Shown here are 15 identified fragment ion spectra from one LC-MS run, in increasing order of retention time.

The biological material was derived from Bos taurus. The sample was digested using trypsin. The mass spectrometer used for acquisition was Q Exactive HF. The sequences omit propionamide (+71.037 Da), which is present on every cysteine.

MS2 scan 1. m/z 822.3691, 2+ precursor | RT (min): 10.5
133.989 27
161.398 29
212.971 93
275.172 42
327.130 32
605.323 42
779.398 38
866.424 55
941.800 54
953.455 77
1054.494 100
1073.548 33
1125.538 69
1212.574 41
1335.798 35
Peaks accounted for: y3 +AGK at 275.172 | y7 at 605.323 | y9 +SS at 779.398 | y10 +S at 866.424 | y11 +S at 953.455 | y12 +T at 1054.494 | y13 +A at 1125.538 | y14 +S at 1212.574 | b4-H2O at 327.130
Call: EGTGSSATSSSSTTGAAGK
Confidence: 90%
Mods: none | Precursor error: -2.8 ppm | Share of listed intensity explained: 65% | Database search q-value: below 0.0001 | From protein: Eukaryotic translation initiation factor 3 subunit H (EIF3H, Q56JZ5) | Species: Bos taurus

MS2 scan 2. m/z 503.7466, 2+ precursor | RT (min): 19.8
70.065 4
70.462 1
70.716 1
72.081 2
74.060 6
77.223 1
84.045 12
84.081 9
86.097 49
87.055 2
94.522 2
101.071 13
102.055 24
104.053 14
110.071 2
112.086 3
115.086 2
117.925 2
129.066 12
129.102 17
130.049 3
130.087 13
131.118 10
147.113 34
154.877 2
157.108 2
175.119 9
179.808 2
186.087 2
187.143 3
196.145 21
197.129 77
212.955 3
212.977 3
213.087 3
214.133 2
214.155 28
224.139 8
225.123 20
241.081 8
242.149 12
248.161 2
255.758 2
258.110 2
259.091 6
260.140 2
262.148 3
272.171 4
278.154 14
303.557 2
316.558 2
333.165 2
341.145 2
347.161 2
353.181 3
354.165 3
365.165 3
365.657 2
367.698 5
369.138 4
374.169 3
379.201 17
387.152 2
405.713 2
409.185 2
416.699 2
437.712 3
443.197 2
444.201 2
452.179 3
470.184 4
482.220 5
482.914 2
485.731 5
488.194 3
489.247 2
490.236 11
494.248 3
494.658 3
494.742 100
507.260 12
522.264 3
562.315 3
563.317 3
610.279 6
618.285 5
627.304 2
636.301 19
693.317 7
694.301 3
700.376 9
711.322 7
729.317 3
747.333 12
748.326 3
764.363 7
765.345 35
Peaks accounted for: y1 +K at 147.113 | y2 +M at 278.154 | y3 +T at 379.201 | y4 +Q at 507.260 | y5 +E at 636.301 | y6 +E at 765.345 | b2 +QI at 242.149 | y1-H2O at 129.102 | y1-NH3 at 130.087 | y4-H2O at 489.247 | y4-NH3 at 490.236 | y6-H2O at 747.333 | y6-H2O^2 at 374.169 | b2-H2O at 224.139 | b2-NH3 at 225.123 | b3-H2O at 353.181 | b3-NH3 at 354.165 | b4-H2O at 482.220 | b5-H2O at 610.279 | a1 at 101.071 | a2 at 214.155 | precursor-H2O^2 at 494.742 | internal EE-H2O at 241.081 | internal EQ at 258.110 | internal EE at 259.091 | internal EEQ-H2O at 369.138 | internal EEQ at 387.152 | T immonium at 74.060 | E-H2O immonium at 84.045 | K-NH3 immonium at 84.081 | L/I immonium at 86.097 | E immonium at 102.055 | M immonium at 104.053
Call: QIEEQTMK
Confidence: 99%
Mods: none | Precursor error: -1.4 ppm | Share of listed intensity explained: 64% | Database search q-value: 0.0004 | From protein: Radixin (RDX, Q32LP2) | Species: Bos taurus

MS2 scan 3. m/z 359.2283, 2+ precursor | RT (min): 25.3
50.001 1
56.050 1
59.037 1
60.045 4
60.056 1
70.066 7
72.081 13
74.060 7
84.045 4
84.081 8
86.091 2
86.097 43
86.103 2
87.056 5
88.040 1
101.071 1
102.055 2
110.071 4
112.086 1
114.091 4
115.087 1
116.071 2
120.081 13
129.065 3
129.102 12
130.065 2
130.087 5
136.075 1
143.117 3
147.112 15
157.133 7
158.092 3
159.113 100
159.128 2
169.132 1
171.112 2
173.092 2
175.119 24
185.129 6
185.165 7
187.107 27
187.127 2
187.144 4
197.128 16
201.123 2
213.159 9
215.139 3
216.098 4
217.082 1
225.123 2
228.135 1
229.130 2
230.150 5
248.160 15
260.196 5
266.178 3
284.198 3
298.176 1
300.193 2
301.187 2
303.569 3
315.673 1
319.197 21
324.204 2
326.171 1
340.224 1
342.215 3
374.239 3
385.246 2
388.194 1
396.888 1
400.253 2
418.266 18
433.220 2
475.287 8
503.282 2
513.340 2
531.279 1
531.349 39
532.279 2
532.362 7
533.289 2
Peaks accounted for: y1 +K at 147.112 | y2 +T at 248.160 | y3 +A at 319.197 | y4 +V at 418.266 | y5 +I at 531.349 | y5^2 at 266.178 | b2 +SV at 187.107 | b3 +I at 300.193 | y1-H2O at 129.102 | y1-NH3 at 130.087 | y2-H2O at 230.150 | y3-H2O at 301.187 | y4-H2O at 400.253 | y4-NH3^2 at 201.123 | y5-H2O at 513.340 | a1 at 60.045 | a2 at 159.113 | internal VA-CO at 143.117 | internal VA at 171.112 | internal AT at 173.092 | internal VI-CO at 185.165 | internal VI at 213.159 | internal IVA at 284.198 | internal IVAT at 385.246 | V immonium at 72.081 | T immonium at 74.060 | K-NH3 immonium at 84.081 | L/I immonium at 86.097
Call: SVIVATK
Confidence: 99%
Mods: none | Precursor error: -1.7 ppm | Share of listed intensity explained: 67% | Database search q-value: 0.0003 | From protein: Lipopolysaccharide-responsive and beige-like anchor protein (LRBA, A0A3Q1MGD3) | Species: Bos taurus

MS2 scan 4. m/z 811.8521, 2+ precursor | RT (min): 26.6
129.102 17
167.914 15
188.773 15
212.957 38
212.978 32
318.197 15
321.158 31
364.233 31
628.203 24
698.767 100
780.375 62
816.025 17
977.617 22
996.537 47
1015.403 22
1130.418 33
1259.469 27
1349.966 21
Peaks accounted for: y2 +CK at 321.158 | y8 at 1015.403 | y9 +D at 1130.418 | y10 +E at 1259.469 | y11^2 +H at 698.767 | b3 +IIH at 364.233 | y1-H2O at 129.102
Call: IIHEDGYSEEECK
Confidence: 90%
Mods: only the fixed ones | Precursor error: -2.1 ppm | Share of listed intensity explained: 46% | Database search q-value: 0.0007 | From protein: Guanine nucleotide binding protein (G protein), alpha inhibiting activity polypeptide 3 (GNAI3, Q3ZCA7) | Species: Bos taurus

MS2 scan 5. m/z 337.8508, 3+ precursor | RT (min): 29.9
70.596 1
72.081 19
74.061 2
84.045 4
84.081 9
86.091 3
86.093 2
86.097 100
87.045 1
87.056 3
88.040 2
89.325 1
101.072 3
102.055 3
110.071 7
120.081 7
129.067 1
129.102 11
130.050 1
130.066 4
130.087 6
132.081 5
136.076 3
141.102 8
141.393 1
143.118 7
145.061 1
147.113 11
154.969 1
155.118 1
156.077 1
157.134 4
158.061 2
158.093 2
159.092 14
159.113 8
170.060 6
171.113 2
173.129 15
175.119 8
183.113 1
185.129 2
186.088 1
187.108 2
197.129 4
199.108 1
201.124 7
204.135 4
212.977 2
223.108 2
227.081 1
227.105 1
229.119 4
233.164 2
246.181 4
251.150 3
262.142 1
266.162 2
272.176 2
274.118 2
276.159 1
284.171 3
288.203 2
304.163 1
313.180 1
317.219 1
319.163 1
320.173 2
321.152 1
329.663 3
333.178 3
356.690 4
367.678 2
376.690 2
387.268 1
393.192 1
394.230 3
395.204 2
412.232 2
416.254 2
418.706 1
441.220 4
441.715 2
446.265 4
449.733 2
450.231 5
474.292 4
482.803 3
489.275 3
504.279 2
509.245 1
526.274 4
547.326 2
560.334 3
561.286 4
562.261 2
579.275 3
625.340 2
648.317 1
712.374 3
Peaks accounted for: y1 +K at 147.113 | y1^2 at 74.061 | y2 +H at 284.171 | y3 +Q at 412.232 | y4 +N at 526.274 | y5 +V at 625.340 | y5^2 at 313.180 | y6 +S at 712.374 | y6^2 at 356.690 | y7^2 +W at 449.733 | y1-H2O at 129.102 | y1-NH3 at 130.087 | y2-H2O at 266.162 | y3-NH3 at 395.204 | y4-NH3 at 509.245 | y7-NH3^2 at 441.220 | a2 at 272.176 | internal SV-CO at 159.113 | internal SV at 187.108 | internal WS at 274.118 | V immonium at 72.081 | Q-NH3 immonium at 84.045 | K-NH3 immonium at 84.081 | L/I immonium at 86.097 | N immonium at 87.056 | Q immonium at 101.072 | H immonium at 110.071 | W immonium at 159.092
Call: IWSVNQHK
Confidence: 99%
Mods: none | Precursor error: +0.8 ppm | Share of listed intensity explained: 54% | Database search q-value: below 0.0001 | From protein: WD repeat-containing protein 48 (WDR48, Q32PG3) | Species: Bos taurus

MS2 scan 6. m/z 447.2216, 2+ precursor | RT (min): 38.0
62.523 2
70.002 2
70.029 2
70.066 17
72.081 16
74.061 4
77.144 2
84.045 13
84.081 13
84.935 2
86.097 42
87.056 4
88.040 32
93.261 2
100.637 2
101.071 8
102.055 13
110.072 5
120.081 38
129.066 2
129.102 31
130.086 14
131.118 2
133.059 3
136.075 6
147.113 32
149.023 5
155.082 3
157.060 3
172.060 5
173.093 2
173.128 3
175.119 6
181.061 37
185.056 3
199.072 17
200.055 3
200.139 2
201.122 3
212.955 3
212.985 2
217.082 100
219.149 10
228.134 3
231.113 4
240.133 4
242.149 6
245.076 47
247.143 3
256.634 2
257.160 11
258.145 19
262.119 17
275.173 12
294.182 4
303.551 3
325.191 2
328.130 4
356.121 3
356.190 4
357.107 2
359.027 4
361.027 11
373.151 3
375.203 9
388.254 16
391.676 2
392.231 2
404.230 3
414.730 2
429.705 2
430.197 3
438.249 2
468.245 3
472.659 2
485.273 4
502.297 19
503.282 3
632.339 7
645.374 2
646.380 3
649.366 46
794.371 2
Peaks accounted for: y1 +K at 147.113 | y2 +Q at 275.173 | y3 +L at 388.254 | y4 +N at 502.297 | y5 +F at 649.366 | b2 +DE at 245.076 | y1-H2O at 129.102 | y1-NH3 at 130.086 | y2-H2O at 257.160 | y2-NH3 at 258.145 | y4-NH3 at 485.273 | y5-NH3 at 632.339 | a1 at 88.040 | a2 at 217.082 | internal NL-CO at 200.139 | internal NL at 228.134 | internal LQ at 242.149 | internal FN at 262.119 | internal NLQ at 356.190 | internal FNL at 375.203 | E-H2O immonium at 84.045 | K-NH3 immonium at 84.081 | L/I immonium at 86.097 | N immonium at 87.056 | Q immonium at 101.071 | E immonium at 102.055 | F immonium at 120.081
Call: DEFNLQK
Confidence: 99%
Mods: none | Precursor error: -0.4 ppm | Share of listed intensity explained: 69% | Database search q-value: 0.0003 | From protein: ER membrane protein complex subunit 1 (EMC1, A0A3Q1M901) | Species: Bos taurus

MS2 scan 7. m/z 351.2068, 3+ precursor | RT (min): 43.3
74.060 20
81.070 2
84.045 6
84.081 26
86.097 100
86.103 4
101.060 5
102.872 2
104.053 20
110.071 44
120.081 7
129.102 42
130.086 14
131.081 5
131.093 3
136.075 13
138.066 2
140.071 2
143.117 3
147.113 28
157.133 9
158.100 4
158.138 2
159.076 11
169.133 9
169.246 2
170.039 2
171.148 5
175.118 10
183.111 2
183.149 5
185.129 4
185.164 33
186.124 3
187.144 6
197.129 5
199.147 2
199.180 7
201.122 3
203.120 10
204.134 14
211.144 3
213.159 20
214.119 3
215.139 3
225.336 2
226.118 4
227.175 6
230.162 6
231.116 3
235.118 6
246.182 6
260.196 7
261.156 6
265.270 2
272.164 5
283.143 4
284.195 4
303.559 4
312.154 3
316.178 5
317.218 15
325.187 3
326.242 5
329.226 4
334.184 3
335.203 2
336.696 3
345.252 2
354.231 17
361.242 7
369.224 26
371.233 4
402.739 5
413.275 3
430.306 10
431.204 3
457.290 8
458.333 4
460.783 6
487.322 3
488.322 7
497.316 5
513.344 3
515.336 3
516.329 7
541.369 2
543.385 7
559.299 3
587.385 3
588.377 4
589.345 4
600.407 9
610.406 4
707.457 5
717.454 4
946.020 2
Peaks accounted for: y1 +R at 175.118 | y3 +PP at 369.224 | y4 +K at 497.316 | y5 +L at 610.406 | y6 +P at 707.457 | y6^2 at 354.231 | y8^2 +VN at 460.783 | b2 +MV at 231.116 | y7-NH3^2 at 402.739 | a2 at 203.120 | internal NPL at 325.187 | K-NH3 immonium at 84.081 | L/I immonium at 86.097 | M immonium at 104.053
Call: MVNPLKPPR
Confidence: 99%
Mods: none | Precursor error: -2.1 ppm | Share of listed intensity explained: 30% | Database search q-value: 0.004 | From protein: Cordon-bleu WH2 repeat protein like 1 (COBLL1, A0A3Q1NNE9) | Species: Bos taurus

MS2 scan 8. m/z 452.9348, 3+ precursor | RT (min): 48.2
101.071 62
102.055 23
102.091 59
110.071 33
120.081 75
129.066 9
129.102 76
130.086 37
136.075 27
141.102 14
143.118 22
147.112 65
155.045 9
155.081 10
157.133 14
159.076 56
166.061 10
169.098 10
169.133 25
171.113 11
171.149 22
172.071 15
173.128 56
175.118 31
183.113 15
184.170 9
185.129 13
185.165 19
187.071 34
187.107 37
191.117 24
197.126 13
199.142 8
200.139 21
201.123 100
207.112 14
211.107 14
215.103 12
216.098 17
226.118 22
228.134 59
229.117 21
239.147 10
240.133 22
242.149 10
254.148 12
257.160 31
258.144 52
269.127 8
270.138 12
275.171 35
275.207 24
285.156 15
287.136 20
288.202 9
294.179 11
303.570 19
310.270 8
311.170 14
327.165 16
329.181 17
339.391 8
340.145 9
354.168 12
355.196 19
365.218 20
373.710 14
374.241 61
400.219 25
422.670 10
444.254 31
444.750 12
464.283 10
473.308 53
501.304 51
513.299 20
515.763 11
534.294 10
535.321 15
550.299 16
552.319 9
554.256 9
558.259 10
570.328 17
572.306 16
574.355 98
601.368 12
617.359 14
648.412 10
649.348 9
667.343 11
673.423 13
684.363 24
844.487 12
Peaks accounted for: y1 +K at 147.112 | y2 +Q at 275.171 | y3 +V at 374.241 | y4 +V at 473.308 | y5 +T at 574.355 | y6 +V at 673.423 | y8 +GN at 844.487 | b2 +LS at 201.123 | b3 +Q at 329.181 | b4 +A at 400.219 | b5 +L at 513.299 | b6 +G at 570.328 | b7 +N at 684.363 | y1-H2O at 129.102 | y1-NH3 at 130.086 | y2-H2O at 257.160 | y2-NH3 at 258.144 | b2-H2O at 183.113 | b3-H2O at 311.170 | b7-NH3 at 667.343 | a2 at 173.128 | internal ALG at 242.149 | internal LGN at 285.156 | internal SQA at 287.136 | Q immonium at 101.071
Call: LSQALGNVTVVQK
Confidence: 99%
Mods: none | Precursor error: +3.9 ppm | Share of listed intensity explained: 42% | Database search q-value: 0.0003 | From protein: ATP-dependent (S)-NAD(P)H-hydrate dehydratase (NAXD, E1BNQ4) | Species: Bos taurus

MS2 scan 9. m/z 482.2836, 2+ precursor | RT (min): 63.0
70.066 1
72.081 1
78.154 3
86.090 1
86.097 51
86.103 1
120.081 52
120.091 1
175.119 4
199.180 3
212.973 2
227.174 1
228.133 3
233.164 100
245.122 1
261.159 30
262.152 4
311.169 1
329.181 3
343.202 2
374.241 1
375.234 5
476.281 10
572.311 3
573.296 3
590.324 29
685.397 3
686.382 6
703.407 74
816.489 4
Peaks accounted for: y1 +R at 175.119 | y2 +S at 262.152 | y3 +L at 375.234 | y4 +T at 476.281 | y5 +N at 590.324 | y6 +L at 703.407 | y7 +I at 816.489 | b2 +FI at 261.159 | b3 +L at 374.241 | y2-NH3 at 245.122 | y5-NH3 at 573.296 | y6-NH3 at 686.382 | y6-H2O^2 at 343.202 | b5-NH3 at 572.311 | a2 at 233.164 | internal IL-CO at 199.180 | internal IL at 227.174 | internal LN at 228.133 | internal LNT-H2O at 311.169 | internal LNT at 329.181 | L/I immonium at 86.097 | F immonium at 120.081
Call: FILNTLSR
Confidence: 99%
Mods: none | Precursor error: -2.4 ppm | Share of listed intensity explained: 96% | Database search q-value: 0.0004 | From protein: medium-chain acyl-CoA ligase (ACSM5, E1BHV3) | Species: Bos taurus

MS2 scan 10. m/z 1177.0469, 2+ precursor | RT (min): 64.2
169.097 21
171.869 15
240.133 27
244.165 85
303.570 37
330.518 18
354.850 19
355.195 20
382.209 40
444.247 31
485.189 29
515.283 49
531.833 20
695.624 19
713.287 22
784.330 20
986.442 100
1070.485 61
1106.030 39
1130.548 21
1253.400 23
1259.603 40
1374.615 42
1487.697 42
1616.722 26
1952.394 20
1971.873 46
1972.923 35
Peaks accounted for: y2 +PK at 244.165 | y4 +AE at 444.247 | y5 +A at 515.283 | y10 at 1130.548 | y11 +E at 1259.603 | y12 +D at 1374.615 | y13 +L at 1487.697 | y14 +E at 1616.722 | y17 +PEE at 1971.873 | y17^2 at 986.442 | y19^2 +PA at 1070.485 | y20^2 +A at 1106.030 | b5 at 382.209 | y3-H2O at 355.195 | internal AP at 169.097 | internal AAP at 240.133 | internal PEEE at 485.189
Call: AAAPAPEEELDECEQALAAEPK
Confidence: 99%
Mods: only the fixed ones | Precursor error: +0.1 ppm | Share of listed intensity explained: 74% | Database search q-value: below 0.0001

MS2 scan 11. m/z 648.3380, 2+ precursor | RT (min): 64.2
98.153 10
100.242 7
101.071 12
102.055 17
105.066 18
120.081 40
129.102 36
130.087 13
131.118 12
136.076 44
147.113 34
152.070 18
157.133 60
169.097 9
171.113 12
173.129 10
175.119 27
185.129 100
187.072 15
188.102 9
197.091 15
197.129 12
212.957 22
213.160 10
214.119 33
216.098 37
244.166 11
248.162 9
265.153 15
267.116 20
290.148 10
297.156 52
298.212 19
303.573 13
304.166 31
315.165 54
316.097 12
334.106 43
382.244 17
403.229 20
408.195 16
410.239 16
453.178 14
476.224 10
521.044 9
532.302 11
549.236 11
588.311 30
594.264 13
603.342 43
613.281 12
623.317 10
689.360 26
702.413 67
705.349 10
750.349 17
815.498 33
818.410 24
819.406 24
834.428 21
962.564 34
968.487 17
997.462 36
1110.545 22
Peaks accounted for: y1 +K at 147.113 | y2 +T at 248.162 | y5 +NLG at 532.302 | y6 +A at 603.342 | y7 +V at 702.413 | y8 +L at 815.498 | y9 +F at 962.564 | b2 +GE at 187.072 | b3 +M[Oxidation] at 334.106 | b5 +FL at 594.264 | y1-H2O at 129.102 | y1-NH3 at 130.087 | b3-H2O at 316.097 | internal M[Oxidation]FL at 408.195 | E immonium at 102.055 | F immonium at 120.081
Call: GEM[Oxidation]FLVANLGTK
Confidence: 99%
Mods: oxidation on M3 | Precursor error: +1.8 ppm | Share of listed intensity explained: 29% | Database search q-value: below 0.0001 | From protein: Biotinidase (BTD, A6QQ07) | Species: Bos taurus

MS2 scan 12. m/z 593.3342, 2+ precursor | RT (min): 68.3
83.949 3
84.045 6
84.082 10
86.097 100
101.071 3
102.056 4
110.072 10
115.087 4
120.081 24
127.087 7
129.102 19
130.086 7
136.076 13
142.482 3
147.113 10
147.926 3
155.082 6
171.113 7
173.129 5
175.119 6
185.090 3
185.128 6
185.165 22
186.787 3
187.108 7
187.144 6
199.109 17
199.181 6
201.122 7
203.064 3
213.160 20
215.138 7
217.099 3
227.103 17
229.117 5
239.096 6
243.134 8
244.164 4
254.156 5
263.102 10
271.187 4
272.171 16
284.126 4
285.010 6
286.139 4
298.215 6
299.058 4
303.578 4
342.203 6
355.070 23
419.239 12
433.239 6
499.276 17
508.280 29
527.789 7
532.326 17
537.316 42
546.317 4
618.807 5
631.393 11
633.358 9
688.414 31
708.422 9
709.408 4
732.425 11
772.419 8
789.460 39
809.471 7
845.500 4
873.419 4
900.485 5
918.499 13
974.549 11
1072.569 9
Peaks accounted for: y1 +R at 175.119 | y2 +P at 272.171 | y3 +F at 419.239 | y4 +L at 532.326 | y5 +V at 631.393 | y6 +G at 688.414 | y7 +T at 789.460 | y8 +E at 918.499 | y9^2 +P at 508.280 | y10 +G at 1072.569 | b2 +LG at 171.113 | y8-H2O at 900.485 | y9-H2O^2 at 499.276 | y10-H2O^2 at 527.789 | internal GP-CO at 127.087 | internal GP at 155.082 | internal VL-CO at 185.165 | internal PE-CO at 199.109 | internal VL at 213.160 | internal PE at 227.103 | internal GPE at 284.126 | E-H2O immonium at 84.045 | L/I immonium at 86.097 | E immonium at 102.056 | F immonium at 120.081
Call: LGPETGVLFPR
Confidence: 99%
Mods: none | Precursor error: -1.3 ppm | Share of listed intensity explained: 55% | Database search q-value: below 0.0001 | From protein: Methionine--tRNA ligase, mitochondrial (MARS2, A6H7E1) | Species: Bos taurus

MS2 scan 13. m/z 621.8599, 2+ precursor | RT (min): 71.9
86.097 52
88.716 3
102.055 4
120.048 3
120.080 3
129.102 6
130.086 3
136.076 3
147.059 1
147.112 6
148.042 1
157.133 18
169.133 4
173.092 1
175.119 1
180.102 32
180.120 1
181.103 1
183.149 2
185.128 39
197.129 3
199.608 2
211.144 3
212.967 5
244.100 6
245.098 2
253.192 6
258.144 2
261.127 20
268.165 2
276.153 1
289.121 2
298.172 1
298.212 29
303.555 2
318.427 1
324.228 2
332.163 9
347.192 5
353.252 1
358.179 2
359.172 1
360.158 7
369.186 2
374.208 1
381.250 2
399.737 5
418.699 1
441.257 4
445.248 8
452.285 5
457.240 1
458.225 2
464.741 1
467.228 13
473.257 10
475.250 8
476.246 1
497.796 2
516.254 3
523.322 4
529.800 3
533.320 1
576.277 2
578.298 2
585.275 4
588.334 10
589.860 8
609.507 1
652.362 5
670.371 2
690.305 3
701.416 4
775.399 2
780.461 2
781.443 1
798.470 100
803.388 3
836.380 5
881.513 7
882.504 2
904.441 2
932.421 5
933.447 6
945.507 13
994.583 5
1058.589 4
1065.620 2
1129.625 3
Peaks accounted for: y1 +K at 147.112 | y2 +E at 276.153 | y3 +A at 347.192 | y4 +Q at 475.250 | y5 +L at 588.334 | y6 +L at 701.416 | y7 +P at 798.470 | y7^2 at 399.737 | y8 +M[Oxidation] at 945.507 | y8^2 at 473.257 | y9 +L at 1058.589 | y9^2 at 529.800 | y10 +A at 1129.625 | b2 +IA at 185.128 | b3 +L at 298.212 | b4 +M[Oxidation] at 445.248 | y1-H2O at 129.102 | y1-NH3 at 130.086 | y2-H2O at 258.144 | y4-H2O at 457.240 | y4-NH3 at 458.225 | y7-H2O at 780.461 | y7-NH3 at 781.443 | y8-CH4SO at 881.513 | y8-CH4SO^2 at 441.257 | y8-NH3^2 at 464.741 | y9-CH4SO^2 at 497.796 | b4-CH4SO at 381.250 | a2 at 157.133 | precursor-CH4SO^2 at 589.860 | internal PL-CO at 183.149 | internal PL at 211.144 | internal LM[Oxidation] at 261.127 | internal PLL at 324.228 | internal ALM[Oxidation] at 332.163 | internal LM[Oxidation]P at 358.179 | internal PLLQ at 452.285 | internal PLLQA at 523.322 | internal PLLQAE at 652.362 | L/I immonium at 86.097 | E immonium at 102.055
Call: IALM[Oxidation]PLLQAEK
Confidence: 99%
Mods: oxidation on M4 | Precursor error: -0.1 ppm | Share of listed intensity explained: 71% | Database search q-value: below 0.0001

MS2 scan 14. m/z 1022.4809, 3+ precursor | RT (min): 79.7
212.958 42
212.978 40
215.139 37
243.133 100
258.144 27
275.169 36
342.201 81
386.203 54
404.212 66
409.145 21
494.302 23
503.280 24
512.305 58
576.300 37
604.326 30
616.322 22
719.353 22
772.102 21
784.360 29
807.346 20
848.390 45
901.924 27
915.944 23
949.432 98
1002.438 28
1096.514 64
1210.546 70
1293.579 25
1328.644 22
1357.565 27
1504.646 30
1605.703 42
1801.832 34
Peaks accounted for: y2 +QK at 275.169 | y3 +E at 404.212 | y4 +V at 503.280 | y5 +T at 604.326 | y6 +D at 719.353 | y7 +E at 848.390 | y8 +T at 949.432 | y9 +F at 1096.514 | y10 +N at 1210.546 | y12 +FM[Oxidation] at 1504.646 | y13 +T at 1605.703 | y15 +PV at 1801.832 | b2 +EL at 243.133 | b3 +V at 342.201 | b5 +VA at 512.305 | y2-NH3 at 258.144 | y3-H2O at 386.203 | a2 at 215.139
Call: ELVVAYGTTENSPVTFM[Oxidation]NFTEDTVEQK
Confidence: 99%
Mods: oxidation on M17 | Precursor error: -0.5 ppm | Share of listed intensity explained: 69% | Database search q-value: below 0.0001 | From protein: Medium-chain acyl-CoA ligase ACSF2, mitochondrial (ACSF2, Q17QJ1) | Species: Bos taurus

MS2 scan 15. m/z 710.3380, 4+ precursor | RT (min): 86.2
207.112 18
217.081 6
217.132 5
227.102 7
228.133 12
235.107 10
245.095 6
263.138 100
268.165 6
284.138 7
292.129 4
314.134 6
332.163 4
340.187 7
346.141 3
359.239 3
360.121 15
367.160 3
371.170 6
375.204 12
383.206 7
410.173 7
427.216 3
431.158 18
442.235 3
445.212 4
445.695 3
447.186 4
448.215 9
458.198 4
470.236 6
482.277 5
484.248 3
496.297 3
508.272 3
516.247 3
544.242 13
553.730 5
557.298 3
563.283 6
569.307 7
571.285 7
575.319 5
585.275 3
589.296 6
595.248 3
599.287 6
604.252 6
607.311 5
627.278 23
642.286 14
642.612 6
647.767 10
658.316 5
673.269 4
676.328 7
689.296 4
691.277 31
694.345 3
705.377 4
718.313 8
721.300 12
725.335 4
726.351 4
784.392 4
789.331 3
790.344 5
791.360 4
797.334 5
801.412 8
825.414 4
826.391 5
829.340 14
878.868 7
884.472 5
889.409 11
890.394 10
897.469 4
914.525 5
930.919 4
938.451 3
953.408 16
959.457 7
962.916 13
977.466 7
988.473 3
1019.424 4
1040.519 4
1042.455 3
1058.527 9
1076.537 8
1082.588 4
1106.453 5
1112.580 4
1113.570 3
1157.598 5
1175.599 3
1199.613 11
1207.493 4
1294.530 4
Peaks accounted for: y4 at 448.215 | y5 +H at 585.275 | y6 +G at 642.286 | y7 +M[Oxidation] at 789.331 | y8^2 +T at 445.695 | y9 +E at 1019.424 | y10 +S at 1106.453 | y10^2 at 553.730 | y11 +T at 1207.493 | y11^2 at 604.252 | y12 +S at 1294.530 | y12^2 at 647.767 | y13^2 +F at 721.300 | y15^2 +SE at 829.340 | y16^2 +V at 878.868 | y18^2 +PA at 962.916 | b2 +LN at 228.133 | b3 +F at 375.204 | b5 +LS at 575.319 | b7 +PE at 801.412 | b10 +LPA at 1082.588 | y5-H2O^2 at 284.138 | y7-CH4SO at 725.335 | y10-CH4SO at 1042.455 | y11-H2O^2 at 595.248 | y18-CH4SO^2 at 930.919 | b5-H2O at 557.298 | b7-NH3 at 784.392 | b8-NH3 at 897.469 | internal PAV at 268.165 | internal SPE at 314.134 | internal PEL at 340.187 | internal LSPE at 427.216 | internal PELPA at 508.272
Call: LNFLSPELPAVSEFSTSETM[Oxidation]GHSADR
Confidence: 99%
Mods: oxidation on M20 | Precursor error: +1.8 ppm | Share of listed intensity explained: 28% | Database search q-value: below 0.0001 | From protein: Trifunctional enzyme subunit beta, mitochondrial (HADHB, O46629) | Species: Bos taurus